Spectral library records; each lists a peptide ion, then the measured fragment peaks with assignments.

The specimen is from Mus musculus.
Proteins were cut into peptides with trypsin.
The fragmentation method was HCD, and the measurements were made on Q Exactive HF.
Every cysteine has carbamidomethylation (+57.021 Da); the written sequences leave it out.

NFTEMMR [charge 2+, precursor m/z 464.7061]
110.0718	240	?
112.0873	61	immonium R-NH3
115.0870	56	?
119.0498	152	?
120.0812	638	immonium F
129.1025	455	?
130.0655	174	?
130.0866	211	?
136.0759	999	?
147.0444	83	?
147.1130	255	?
152.0707	64	?
155.0817	64	?
157.1336	79	?
158.0925	153	y1-NH3
173.1287	107	?
175.0869	124	?
175.1192	460	y1
199.1806	105	?
201.1235	66	?
217.0978	70	?
231.0979	110	?
234.1239	228	a2
237.1236	83	?
240.1344	55	?
242.1500	62	?
244.1659	60	?
258.1447	85	?
265.1182	60	?
289.1334	92	y2-NH3
306.1598	66	y2
347.1923	80	?
371.1930	88	?
437.2005	195	y3
470.2613	141	?
534.2551	115	?
548.2333	72	y4-H2O
566.2430	148	y4
667.2918	244	y5
824.3417	75	?
Assignment confidence: 99%

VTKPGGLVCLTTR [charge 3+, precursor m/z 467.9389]
120.0812	589	?
129.0661	54	?
129.1026	601	?
130.0867	61	?
136.0760	502	?
147.1132	66	?
158.0927	140	y1-NH3
173.1288	59	a2
175.1193	326	y1
203.1182	63	?
212.1034	66	?
217.1338	57	?
226.0828	54	?
245.1244	103	?
262.1512	55	b6-NH3++
325.1875	99	?
332.1566	55	?
349.1836	77	?
375.2031	88	y6++
377.2150	119	y3
388.1946	63	?
389.1790	63	?
406.2051	687	?
450.2355	71	?
453.2826	76	?
460.2156	70	?
477.2424	999	?
490.2991	132	y4
502.2302	53	?
518.2249	52	?
570.2924	65	?
603.3148	62	?
608.2834	333	?
631.3099	53	?
650.3306	236	y5
749.3959	63	y6
750.3807	58	?
755.3515	71	?
778.3784	52	?
1073.5786	59	y10
Assignment confidence: 90%

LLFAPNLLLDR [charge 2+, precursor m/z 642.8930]
110.0717	34	?
116.0710	31	?
120.0812	559	immonium F
129.1026	73	?
136.0760	71	?
158.0928	53	y1-NH3
167.0819	39	?
175.1193	472	y1
178.0647	38	?
184.1083	30	internal PN-CO
191.1183	83	internal FA-CO
199.1808	833	a2
212.1033	230	internal PN
219.1130	62	internal FA
227.1758	626	b2
233.1650	93	internal LF-CO
253.1911	35	?
261.1601	96	internal LF
290.1464	53	y2
301.1871	31	?
325.1876	194	internal PNL
329.2229	60	?
332.1977	46	internal LFA
374.2442	118	b3
393.2500	62	?
396.2245	29	internal APNL
403.2306	136	y3
410.2770	57	?
420.7510	63	y7++
421.2463	29	?
438.2719	84	internal PNLL
516.3153	173	y4
629.3998	130	y5
726.4150	61	y6-NH3
743.4423	154	y6
823.4688	69	y7-NH3
840.4953	999	y7
911.5325	323	y8
1058.6013	584	y9
1171.6868	43	y10
Assignment confidence: 90%

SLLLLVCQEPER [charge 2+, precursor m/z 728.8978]
110.0718	160	?
120.0812	328	?
129.1026	255	?
130.0867	76	?
136.0760	207	?
147.1132	131	?
155.0817	52	?
158.0927	57	y1-NH3
159.0920	59	?
173.1288	949	a2
175.1193	441	y1
181.0975	56	?
185.1652	120	?
197.1287	71	?
199.1809	402	internal LL-CO
201.1237	998	b2
215.1394	100	?
226.1191	87	?
227.1028	93	internal EP
227.1757	415	internal LL
243.1340	108	?
269.1861	183	?
289.0966	65	internal CQ
296.1974	259	b3-H2O
314.2078	999	b3
340.2601	63	internal LLL
384.1884	268	y3-NH3
399.2974	95	a4
401.2150	531	y3
409.2816	171	b4-H2O
418.1395	90	internal CQE
427.2926	254	b4
530.2583	121	y4
658.3171	157	y5
801.3195	88	y6-NH3
818.3481	729	y6
917.4167	915	y7
1030.5004	890	y8
1143.5844	394	y9
1256.6677	102	y10
Assignment confidence: 99%

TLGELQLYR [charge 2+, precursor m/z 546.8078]
110.0718	140	?
115.0870	90	?
120.0813	156	?
129.1026	457	?
130.0865	74	?
136.0759	173	immonium Y
142.1229	71	?
143.1182	178	internal LG-CO
158.0927	96	y1-NH3
169.0974	58	?
171.1130	119	internal LG
175.1192	338	y1
181.0975	72	?
183.1132	59	?
183.1496	82	?
187.1444	999	a2
197.1288	59	b2-H2O
199.1080	80	?
199.1809	101	?
201.1237	114	?
215.1393	127	b2
226.1189	273	?
227.1758	74	?
229.1186	65	?
242.1501	81	internal LQ
245.1245	106	?
254.1500	58	b3-H2O
303.3092	58	?
325.1872	188	?
361.2190	187	?
394.2090	60	?
451.2668	68	y3
490.2629	242	?
579.3251	67	y4
589.3309	288	?
692.4106	176	y5
702.4167	105	?
803.4645	88	?
878.4742	776	y7
900.5157	105	?
Assignment confidence: 99%